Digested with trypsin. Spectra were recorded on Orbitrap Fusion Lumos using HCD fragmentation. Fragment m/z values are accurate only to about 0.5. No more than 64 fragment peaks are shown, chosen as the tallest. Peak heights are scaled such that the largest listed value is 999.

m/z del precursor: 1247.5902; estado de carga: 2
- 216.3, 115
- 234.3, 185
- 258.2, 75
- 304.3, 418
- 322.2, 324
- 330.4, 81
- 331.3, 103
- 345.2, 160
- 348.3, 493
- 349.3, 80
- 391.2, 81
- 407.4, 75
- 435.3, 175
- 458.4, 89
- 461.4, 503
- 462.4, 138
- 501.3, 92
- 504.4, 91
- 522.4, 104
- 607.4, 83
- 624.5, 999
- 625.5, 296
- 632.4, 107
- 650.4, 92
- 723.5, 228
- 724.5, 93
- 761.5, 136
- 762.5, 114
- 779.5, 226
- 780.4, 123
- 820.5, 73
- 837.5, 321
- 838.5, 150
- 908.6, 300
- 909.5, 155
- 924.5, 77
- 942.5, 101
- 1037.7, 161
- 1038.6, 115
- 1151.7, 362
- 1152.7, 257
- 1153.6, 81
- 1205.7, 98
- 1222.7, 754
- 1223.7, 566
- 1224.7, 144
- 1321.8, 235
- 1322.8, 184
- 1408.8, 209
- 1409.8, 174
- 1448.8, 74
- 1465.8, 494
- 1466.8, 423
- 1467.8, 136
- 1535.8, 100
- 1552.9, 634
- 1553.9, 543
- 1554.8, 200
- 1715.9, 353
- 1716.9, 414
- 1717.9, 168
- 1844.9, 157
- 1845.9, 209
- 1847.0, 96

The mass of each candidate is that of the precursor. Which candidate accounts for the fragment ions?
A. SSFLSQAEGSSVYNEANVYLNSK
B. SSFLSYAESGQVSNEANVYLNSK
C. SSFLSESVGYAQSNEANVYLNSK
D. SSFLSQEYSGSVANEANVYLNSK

Final answer: D, SSFLSQEYSGSVANEANVYLNSK. Matching b and y ions: 14 for A, 14 for B, 12 for C and 22 for D.

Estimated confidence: secure, 99%
Annotated peaks: [(216.3, "y2-H2O+"), (234.3, "y2+"), (304.3, "b3-H2O+"), (322.2, "b3+"), (330.4, "y3-H2O+"), (331.3, "y3-NH3+"), (348.3, "y3+"), (407.4, "a4+"), (435.3, "b4+"), (461.4, "y4+"), (462.4, "y4+ isotope"), (504.4, "b5-H2O+"), (522.4, "b5+"), (607.4, "y5-NH3+"), (624.5, "y5+"), (625.5, "y5+ isotope"), (632.4, "b6-H2O+"), (650.4, "b6+"), (723.5, "y6+"), (724.5, "y6+ isotope"), (761.5, "b7-H2O+"), (779.5, "b7+"), (780.4, "b7+ isotope"), (820.5, "y7-NH3+"), (837.5, "y7+"), (838.5, "y7+ isotope"), (908.6, "y8+"), (909.5, "y8+ isotope"), (924.5, "b8-H2O+"), (942.5, "b8+"), (1037.7, "y9+"), (1038.6, "y9+ isotope"), (1151.7, "y10+"), (1152.7, "y10+ isotope"), (1205.7, "y11-NH3+"), (1222.7, "y11+"), (1223.7, "y11+ isotope"), (1321.8, "y12+"), (1322.8, "y12+ isotope"), (1408.8, "y13+"), (1409.8, "y13+ isotope"), (1448.8, "y14-NH3+"), (1465.8, "y14+"), (1466.8, "y14+ isotope"), (1535.8, "y15-NH3+"), (1552.9, "y15+"), (1553.9, "y15+ isotope"), (1715.9, "y16+"), (1716.9, "y16+ isotope"), (1844.9, "y17+"), (1845.9, "y17+ isotope")]